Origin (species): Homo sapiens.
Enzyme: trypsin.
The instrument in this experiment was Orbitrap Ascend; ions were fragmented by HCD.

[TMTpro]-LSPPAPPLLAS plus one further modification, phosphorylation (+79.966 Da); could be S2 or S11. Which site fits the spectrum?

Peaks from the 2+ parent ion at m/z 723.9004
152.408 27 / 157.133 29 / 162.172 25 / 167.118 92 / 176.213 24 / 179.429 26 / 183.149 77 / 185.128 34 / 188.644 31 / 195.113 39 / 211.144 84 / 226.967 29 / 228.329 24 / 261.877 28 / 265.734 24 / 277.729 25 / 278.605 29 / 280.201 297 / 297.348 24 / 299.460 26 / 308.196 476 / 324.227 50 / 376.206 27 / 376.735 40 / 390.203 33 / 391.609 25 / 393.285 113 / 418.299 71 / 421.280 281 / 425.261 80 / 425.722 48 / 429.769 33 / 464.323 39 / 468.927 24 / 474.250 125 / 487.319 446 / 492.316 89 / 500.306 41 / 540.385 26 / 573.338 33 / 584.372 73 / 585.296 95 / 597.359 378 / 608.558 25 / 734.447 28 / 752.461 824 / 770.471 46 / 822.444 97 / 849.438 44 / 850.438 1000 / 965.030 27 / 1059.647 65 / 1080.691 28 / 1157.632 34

The signal assigned to b2 at 585.296, y6 at 597.359 and b5 at 850.438 is compatible with S2 and not with S11. The site is S2, that is, [TMTpro]-LS[Phospho]PPAPPLLAS.

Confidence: secure
Peak assignments:
int. LA-CO: 157.133
int. PP-CO: 167.118
int. PL-CO: 183.149
int. LA: 185.128
int. PP: 195.113
int. PL: 211.144
int. PPL: 308.196
int. PLL: 324.227
b1: 418.299
int. PPLL: 421.280
b2-H3PO4: 487.319
int. PPLLA: 492.316
y5: 500.306
int. PPAPPL: 573.338
b3-H3PO4: 584.372
b2: 585.296
y6: 597.359
b5-H3PO4: 752.461
a5: 822.444
b5: 850.438
b8-H3PO4: 1059.647
b8: 1157.632